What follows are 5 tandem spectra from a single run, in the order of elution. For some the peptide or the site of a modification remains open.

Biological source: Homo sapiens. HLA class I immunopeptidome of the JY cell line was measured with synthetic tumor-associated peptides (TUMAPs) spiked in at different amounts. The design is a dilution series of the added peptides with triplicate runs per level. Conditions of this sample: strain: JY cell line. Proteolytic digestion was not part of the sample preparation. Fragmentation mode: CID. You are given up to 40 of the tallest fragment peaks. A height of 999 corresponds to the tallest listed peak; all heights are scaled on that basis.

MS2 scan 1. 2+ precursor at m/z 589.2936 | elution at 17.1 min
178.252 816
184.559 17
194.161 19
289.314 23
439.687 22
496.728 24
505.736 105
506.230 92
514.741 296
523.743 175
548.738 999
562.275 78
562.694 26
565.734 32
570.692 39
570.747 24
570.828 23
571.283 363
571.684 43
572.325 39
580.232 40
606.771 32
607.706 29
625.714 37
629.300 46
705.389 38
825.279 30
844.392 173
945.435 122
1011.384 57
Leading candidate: no confident match

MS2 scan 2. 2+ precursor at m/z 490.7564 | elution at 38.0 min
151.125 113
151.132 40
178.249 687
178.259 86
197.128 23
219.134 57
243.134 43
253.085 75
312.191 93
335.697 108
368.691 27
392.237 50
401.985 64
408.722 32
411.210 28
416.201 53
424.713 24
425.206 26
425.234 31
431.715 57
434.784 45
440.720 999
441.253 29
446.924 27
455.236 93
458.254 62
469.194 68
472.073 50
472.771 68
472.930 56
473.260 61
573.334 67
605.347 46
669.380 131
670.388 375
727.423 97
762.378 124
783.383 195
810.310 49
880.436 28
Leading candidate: no peptide assigned

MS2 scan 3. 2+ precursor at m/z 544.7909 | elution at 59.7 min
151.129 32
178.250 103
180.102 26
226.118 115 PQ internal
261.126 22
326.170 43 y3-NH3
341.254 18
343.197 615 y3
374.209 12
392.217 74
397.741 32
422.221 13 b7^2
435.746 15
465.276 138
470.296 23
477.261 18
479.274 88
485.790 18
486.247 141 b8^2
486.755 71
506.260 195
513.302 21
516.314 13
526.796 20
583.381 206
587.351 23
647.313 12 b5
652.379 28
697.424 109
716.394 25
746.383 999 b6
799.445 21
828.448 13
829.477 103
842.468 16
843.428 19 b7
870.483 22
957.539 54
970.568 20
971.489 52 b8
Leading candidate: RLFDDVPQV (prob. 80%)
Probably mixed in: KVIEINPYL, 2+, precursor 544.82. Ions: b3 341.25, y3 392.22, b4 470.30, y4 506.26, b5 583.38, b6 697.42, b8 957.54

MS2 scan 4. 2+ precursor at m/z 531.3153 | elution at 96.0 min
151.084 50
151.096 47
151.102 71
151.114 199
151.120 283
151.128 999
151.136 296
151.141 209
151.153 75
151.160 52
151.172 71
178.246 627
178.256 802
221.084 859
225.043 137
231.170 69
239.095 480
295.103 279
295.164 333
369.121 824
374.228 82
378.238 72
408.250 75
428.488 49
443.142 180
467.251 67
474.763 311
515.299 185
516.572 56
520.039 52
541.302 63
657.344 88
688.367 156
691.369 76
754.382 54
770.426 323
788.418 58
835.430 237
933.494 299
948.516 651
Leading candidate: unknown

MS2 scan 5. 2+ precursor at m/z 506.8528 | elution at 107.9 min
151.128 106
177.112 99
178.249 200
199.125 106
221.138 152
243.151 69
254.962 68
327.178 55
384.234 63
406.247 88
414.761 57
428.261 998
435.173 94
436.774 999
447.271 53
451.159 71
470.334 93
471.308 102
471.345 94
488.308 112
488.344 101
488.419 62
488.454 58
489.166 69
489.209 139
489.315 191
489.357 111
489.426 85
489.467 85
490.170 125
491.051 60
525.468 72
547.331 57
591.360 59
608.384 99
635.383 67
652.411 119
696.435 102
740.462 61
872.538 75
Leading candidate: unknown